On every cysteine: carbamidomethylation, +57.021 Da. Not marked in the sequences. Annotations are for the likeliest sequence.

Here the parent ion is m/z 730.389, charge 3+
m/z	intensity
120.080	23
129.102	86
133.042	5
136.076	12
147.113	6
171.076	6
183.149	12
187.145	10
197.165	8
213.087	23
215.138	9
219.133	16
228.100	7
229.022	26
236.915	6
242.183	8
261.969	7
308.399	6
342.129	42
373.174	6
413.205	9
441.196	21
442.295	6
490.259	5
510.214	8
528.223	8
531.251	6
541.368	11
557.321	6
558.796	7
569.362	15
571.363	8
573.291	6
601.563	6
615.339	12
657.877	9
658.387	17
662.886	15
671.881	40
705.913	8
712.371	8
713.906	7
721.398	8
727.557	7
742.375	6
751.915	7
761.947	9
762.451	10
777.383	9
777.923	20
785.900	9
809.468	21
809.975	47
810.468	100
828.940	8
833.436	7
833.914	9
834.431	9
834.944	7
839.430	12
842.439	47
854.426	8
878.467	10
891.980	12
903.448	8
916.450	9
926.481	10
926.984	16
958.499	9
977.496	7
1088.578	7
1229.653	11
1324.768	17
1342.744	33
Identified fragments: {"219.133": "y(2) +LS", "242.183": "b(2) +KL", "442.295": "b(4) +SL", "557.321": "b(5) +D", "558.796": "b(10)^2", "1229.653": "b(11) +L", "615.339": "b(11)^2", "1342.744": "b(12) +L", "671.881": "b(12)^2", "777.923": "b(14)^2 +PD", "842.439": "b(15)^2 +E", "891.980": "b(16)^2 +V", "1324.768": "b(12)-H2O", "662.886": "b(12)-H2O^2", "833.436": "b(15)-H2O^2", "833.914": "b(15)-NH3^2", "926.481": "b(17)-H2O^2", "926.984": "b(17)-NH3^2", "977.496": "b(18)-NH3^2", "342.129": "int. PDE", "441.196": "int. PDEV"}
ID: KLSLDNTKDTLLPDEVSTLS, probability 0.99
Mods: none
Explained intensity: 34%
Cleavages seen: 10 of 19
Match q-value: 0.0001
Protein match: Reticulon-4 (RTN4, Q9NQC3)
Protein positions: 804-823
Organism: Homo sapiens
Measured neutral mass: 2188.145 Da

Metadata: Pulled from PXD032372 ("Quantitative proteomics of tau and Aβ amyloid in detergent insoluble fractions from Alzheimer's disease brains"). The sample comes from Homo sapiens. Experimental condition: material: frontal cortex; clinical group: Alzheimer's disease. The proteins were cleaved with Lys-N. Spectra from Orbitrap Eclipse, fragmentation method HCD.